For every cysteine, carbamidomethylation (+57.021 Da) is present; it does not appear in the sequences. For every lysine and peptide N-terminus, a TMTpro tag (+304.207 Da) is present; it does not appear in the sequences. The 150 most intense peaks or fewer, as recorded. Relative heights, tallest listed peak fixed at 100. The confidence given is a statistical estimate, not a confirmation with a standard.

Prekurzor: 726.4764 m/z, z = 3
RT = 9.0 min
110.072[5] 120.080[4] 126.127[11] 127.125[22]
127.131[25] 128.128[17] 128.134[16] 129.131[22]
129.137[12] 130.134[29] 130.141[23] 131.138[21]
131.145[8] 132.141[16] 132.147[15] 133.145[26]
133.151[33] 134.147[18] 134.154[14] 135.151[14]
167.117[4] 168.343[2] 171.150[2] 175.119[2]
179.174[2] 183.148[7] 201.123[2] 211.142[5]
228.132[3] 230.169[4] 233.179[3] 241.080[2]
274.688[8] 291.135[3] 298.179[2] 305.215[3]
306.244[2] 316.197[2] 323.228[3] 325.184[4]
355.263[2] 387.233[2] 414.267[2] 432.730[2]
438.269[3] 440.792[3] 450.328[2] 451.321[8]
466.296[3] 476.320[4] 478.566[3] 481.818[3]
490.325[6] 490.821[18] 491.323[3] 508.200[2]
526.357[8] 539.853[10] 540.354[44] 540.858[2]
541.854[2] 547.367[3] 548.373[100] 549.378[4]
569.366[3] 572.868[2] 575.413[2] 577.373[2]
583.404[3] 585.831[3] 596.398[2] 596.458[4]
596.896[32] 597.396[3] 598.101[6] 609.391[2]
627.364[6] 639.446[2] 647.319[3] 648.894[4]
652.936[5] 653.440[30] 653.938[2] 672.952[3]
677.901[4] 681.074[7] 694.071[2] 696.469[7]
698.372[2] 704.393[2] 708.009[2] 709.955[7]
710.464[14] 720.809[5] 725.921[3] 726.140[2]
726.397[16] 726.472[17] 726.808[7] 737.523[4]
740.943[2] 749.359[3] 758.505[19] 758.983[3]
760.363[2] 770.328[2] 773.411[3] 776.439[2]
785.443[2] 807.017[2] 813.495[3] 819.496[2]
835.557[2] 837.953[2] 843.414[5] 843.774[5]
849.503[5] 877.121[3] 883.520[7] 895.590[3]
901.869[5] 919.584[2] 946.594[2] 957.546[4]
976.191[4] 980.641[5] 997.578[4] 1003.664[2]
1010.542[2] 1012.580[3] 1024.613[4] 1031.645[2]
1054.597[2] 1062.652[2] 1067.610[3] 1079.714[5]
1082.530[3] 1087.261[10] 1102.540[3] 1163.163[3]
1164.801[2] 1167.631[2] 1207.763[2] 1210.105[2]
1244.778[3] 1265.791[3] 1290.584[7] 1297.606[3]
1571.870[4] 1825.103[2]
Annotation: 451.321 [y1 +K]; 548.373 [y2 +P]; 274.688 [y2²⁺]; 758.505 [y4 +PI]; 737.523 [b1 +K]; 980.641 [b4 +SGV]; 490.821 [b4²⁺]; 1079.714 [b5 +V]; 540.354 [b5²⁺]; 596.896 [b6²⁺ +L]; 653.440 [b7²⁺ +L]; 710.464 [b8²⁺ +N]; 758.983 [b9²⁺ +P]; 481.818 [b4-H2O²⁺]; 807.017 [b10-NH3²⁺]; 720.809 [parent-NH3³⁺]; 726.472 [parent³⁺]; 183.148 [PI-CO internal]; 211.142 [PI internal]; 228.132 [LN internal]; 325.184 [LNP internal]; 438.269 [LLNP internal]; 305.215 [intact tag]; 126.127 [reporter ion]; 127.125 [reporter ion]; 127.131 [reporter ion]; 128.128 [reporter ion]; 128.134 [reporter ion]; 129.131 [reporter ion]; 129.137 [reporter ion]; 130.134 [reporter ion]; 130.141 [reporter ion]; 131.138 [reporter ion]; 131.145 [reporter ion]; 132.141 [reporter ion]; 132.147 [reporter ion]; 133.145 [reporter ion]; 133.151 [reporter ion]; 134.147 [reporter ion]; 134.154 [reporter ion]; 135.151 [reporter ion]; 491.323 [b4²⁺+i]; 540.858 [b5²⁺+i]; 549.378 [y2+i]; 597.396 [b6²⁺+i]; 653.938 [b7²⁺+i]; 726.808 [parent³⁺+i]
Peptide candidates:
* KSGVVLLNPIPK 0.99
Mods: only the fixed ones
Chemical formula: C83[13C]21H180N18[15N]6O24
Theoretical neutral mass: 2176.4129 Da
Precursor error: -2.5 ppm
Share of listed intensity explained: 67%
Cleavages seen: 9 of 11
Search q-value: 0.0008
Protein: Tyrosine-protein kinase Fer (FER, P16591)
Protein positions: 541-552
Protein's organism: Homo sapiens
Stretches of unproven order: S2-V4

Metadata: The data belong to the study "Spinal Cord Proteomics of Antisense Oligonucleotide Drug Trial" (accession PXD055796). The sample was sourced from Homo sapiens. Experimental condition: run type: fraction series; material: spinal cord tissue; extract: high-pH reversed-phase peptide fraction; fraction: 55. Protein digestion was performed with trypsin. The spectra come from Orbitrap Astral, and fragmentation was by HCD.